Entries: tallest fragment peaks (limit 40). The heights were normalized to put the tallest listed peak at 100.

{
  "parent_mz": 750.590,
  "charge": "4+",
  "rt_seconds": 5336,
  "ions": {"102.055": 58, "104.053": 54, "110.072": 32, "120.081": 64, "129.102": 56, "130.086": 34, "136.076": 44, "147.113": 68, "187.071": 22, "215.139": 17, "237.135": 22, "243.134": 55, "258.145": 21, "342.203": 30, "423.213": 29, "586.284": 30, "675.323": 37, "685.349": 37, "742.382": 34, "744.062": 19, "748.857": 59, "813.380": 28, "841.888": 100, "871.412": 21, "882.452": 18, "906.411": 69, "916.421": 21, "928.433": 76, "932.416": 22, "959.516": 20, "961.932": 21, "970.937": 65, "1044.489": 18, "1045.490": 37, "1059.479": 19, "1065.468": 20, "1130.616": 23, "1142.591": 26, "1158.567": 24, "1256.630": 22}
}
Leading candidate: VHWYVGEGMEEGEFSEAREDMAALEK (very high, 98%)
Mods: none
Formula: C130H191N33O45S2
Calculated monoisotopic mass: 2998.3113 Da
Explained intensity: 75%
Bond coverage: 12 of 25
Precursor neutral mass: 2998.331 Da
Order not shown by the fragments: V1-H2, G6-E7, S15-E25
Annotation: y(1) = 147.113; y(12) 2+ = 675.323; y(13) 2+ = 748.857; y(14) 2+ = 813.380; y(15) 2+ = 841.888; y(17) 2+ = 970.937; b(2) = 237.135; b(3) = 423.213; b(4) = 586.284; b(5) = 685.349; b(7) = 871.412; b(8) = 928.433; b(9) = 1059.479; y(1)-H2O = 129.102; y(1)-NH3 = 130.086; y(2)-H2O = 258.145; y(9)-NH3 = 1045.490; y(17)-H2O 2+ = 961.932; int. GE = 187.071; int. LE-CO = 215.139; int. LE = 243.134; immonium E = 102.055; immonium M = 104.053; immonium H = 110.072; immonium F = 120.081; immonium Y = 136.076

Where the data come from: Sample from Mus musculus. Sample conditions: strain: C57BL/10J; extract: SDS lysate, MED FASP LysC and trypsin digest. Peptides were produced with trypsin as the protease. MS2 spectra: HCD, acquired on Q Exactive HF.